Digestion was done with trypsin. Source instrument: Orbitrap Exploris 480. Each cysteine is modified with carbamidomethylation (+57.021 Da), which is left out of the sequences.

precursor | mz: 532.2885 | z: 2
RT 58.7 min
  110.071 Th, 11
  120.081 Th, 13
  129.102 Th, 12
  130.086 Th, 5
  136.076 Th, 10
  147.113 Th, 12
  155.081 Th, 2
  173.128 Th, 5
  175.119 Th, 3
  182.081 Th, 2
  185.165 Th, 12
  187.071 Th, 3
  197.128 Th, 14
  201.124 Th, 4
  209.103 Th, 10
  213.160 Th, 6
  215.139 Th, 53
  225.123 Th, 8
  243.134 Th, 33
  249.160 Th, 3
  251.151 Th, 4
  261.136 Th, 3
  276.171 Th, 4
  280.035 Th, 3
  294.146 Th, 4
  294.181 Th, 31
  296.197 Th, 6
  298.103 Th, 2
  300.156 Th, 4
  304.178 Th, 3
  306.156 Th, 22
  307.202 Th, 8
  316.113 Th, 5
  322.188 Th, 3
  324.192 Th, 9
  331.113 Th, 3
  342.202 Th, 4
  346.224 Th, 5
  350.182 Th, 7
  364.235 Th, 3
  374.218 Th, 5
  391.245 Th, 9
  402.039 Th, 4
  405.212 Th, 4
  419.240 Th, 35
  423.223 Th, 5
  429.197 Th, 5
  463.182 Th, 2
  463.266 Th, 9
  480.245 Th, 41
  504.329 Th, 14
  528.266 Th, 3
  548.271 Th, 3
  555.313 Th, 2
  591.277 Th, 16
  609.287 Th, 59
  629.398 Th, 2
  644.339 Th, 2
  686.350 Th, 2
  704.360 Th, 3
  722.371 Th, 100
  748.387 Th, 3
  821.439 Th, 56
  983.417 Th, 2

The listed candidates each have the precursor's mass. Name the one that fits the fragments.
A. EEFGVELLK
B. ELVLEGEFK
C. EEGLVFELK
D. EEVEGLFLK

The answer is B, ELVLEGEFK. Totals of matched b and y ions: 2 for A, 9 for B, 4 for C and 1 for D.

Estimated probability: 95%
Fragment annotation:
* 120.081 = imm. F
* 129.102 = y1-H2O
* 130.086 = y1-NH3
* 147.113 = y1
* 185.165 = int LV-CO
* 187.071 = int EG
* 213.160 = int LV
* 215.139 = a2
* 225.123 = b2-H2O
* 243.134 = b2
* 276.171 = y2-H2O
* 294.181 = y2
* 298.103 = int EGE-H2O
* 300.156 = int LEG
* 316.113 = int EGE
* 324.192 = b3-H2O
* 342.202 = b3
* 405.212 = y3-H2O
* 423.223 = y3
* 429.197 = int LEGE
* 463.182 = int EGEF
* 480.245 = y4
* 591.277 = y5-H2O
* 609.287 = y5
* 704.360 = y6-H2O
* 722.371 = y6
* 821.439 = y7